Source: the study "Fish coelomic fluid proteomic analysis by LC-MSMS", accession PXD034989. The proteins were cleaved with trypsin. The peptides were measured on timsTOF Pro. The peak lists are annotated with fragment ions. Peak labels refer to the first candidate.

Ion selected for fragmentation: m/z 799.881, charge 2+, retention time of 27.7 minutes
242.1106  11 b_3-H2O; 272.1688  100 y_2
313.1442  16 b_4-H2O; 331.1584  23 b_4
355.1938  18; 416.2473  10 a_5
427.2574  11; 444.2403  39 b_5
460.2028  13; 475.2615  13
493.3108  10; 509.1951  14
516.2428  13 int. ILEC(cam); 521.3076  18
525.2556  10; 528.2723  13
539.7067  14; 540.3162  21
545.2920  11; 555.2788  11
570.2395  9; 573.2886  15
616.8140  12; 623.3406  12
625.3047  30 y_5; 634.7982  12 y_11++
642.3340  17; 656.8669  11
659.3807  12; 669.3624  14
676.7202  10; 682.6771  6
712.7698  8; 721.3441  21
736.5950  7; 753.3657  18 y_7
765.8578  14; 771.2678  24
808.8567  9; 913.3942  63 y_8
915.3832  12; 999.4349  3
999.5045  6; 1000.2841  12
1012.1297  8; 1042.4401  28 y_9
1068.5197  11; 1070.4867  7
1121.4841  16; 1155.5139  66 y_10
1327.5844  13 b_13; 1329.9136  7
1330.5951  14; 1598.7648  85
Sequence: GTTAILEC(cam)GATHDPR
Posterior probability: 99%
Theoretical neutral mass: 1597.7519 Da; Intensity explained: 44%; Bonds covered: 7 of 14; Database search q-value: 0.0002; Neutral mass: 1597.747 Da